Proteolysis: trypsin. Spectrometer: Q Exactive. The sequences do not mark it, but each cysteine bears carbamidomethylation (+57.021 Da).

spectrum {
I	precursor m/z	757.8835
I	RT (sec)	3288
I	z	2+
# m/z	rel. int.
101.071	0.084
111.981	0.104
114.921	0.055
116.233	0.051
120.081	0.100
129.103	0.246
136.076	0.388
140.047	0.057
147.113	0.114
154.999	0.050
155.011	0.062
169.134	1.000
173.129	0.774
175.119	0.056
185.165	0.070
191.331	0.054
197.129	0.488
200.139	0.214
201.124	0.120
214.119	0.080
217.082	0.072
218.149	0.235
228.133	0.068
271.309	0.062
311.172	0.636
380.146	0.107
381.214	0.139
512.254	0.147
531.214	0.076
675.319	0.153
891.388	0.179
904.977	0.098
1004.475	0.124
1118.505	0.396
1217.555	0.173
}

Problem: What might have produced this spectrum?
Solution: SLPVNISEYMYAK, 99%

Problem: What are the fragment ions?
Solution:
y1-H2O	129.10
imm. Y	136.08
y1	147.11
internal-PV-CO	169.13
a2	173.13
internal-PV	197.13
y2-H2O	200.14
b2	201.12
internal-VN	214.12
internal-SE	217.08
y2	218.15
internal-NI	228.13
internal-PVN	311.17
internal-SEY	380.15
y3	381.21
y4	512.25
y5	675.32
y7	891.39
y8	1004.48